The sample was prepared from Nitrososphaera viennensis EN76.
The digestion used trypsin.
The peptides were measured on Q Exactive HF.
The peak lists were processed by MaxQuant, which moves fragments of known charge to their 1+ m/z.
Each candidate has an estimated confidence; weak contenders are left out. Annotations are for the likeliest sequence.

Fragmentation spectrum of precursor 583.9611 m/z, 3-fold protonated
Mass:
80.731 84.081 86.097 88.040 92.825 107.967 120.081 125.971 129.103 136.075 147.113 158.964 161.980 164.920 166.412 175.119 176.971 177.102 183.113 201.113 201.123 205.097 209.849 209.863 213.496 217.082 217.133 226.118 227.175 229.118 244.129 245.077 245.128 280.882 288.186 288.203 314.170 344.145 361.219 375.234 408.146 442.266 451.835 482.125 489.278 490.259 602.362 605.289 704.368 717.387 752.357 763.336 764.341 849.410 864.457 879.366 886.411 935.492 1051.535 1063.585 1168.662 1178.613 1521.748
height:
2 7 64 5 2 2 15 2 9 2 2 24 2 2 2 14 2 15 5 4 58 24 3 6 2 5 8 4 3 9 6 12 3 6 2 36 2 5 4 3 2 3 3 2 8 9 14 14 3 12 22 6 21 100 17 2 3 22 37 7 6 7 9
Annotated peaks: 86.097 immonium L/I, 201.123 a2, 288.203 y2, 935.492 y8, 864.457 y7, 120.081 immonium F, 602.362 y5, 175.119 y1, 245.077 internal DE, 717.387 y6, 229.118 b2, 1521.748 y13, 489.278 y4, 1063.585 y9, 1178.613 y10, 84.081 immonium K-17, 244.129 internal DK, 217.082 internal DE-28, 88.040 a1, 344.145 b3, 886.411 b8, 375.234 y3
Best match: DLDEVDKAFDINSLR
Confidence: very strong
Modified residues: none | Precursor error: +1.9 ppm | Explained intensity: 48% | Bond coverage: 12 of 14 | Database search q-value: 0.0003 | Protein match: Vitamin B12-dependent ribonucleotide reductase (nrdZ, A0A060HI75) | Protein positions: 180-194 | Organism: Nitrososphaera viennensis | Stretches of unproven order: D1-L2, E4-V5